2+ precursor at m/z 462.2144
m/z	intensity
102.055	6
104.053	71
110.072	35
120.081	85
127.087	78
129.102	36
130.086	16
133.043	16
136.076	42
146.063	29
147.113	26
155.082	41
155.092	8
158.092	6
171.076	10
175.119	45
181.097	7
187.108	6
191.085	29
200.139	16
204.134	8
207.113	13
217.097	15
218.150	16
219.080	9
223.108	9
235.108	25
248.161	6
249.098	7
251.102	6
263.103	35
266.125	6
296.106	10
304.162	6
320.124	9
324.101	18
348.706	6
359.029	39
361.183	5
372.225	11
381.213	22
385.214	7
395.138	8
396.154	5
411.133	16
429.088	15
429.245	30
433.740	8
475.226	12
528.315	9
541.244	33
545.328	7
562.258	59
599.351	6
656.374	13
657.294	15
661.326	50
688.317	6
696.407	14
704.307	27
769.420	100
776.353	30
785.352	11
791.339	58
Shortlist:
1) FDVSNADR, probability 0.99
Modified residues: none; Molecular formula: C38H58N12O15; Backbone bonds with an ion: 6 of 7; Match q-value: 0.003; Observed mass: 922.414 Da; Peptide ends: one end was not made by the enzyme; Residues whose order the peaks leave open: A6-D7
Annotation:
- 120.081: immonium F
- 562.258: y5+
- 661.326: y6+
- 175.119: y1+
- 263.103: b2+
- 776.353: y7+
- 235.108: a2+
- 475.226: y4+
- 158.092: y1-NH3+
- 361.183: y3+

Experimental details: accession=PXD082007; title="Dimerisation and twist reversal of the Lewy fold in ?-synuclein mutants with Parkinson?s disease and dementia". Source species: Homo sapiens. Conditions of this sample: material: brain; extract: sarkosyl-insoluble fraction; clinical group: Parkinson's disease; method: label-free LC-MS/MS, Q Exactive Plus. Digestion protease: trypsin. Fragmentation type: HCD.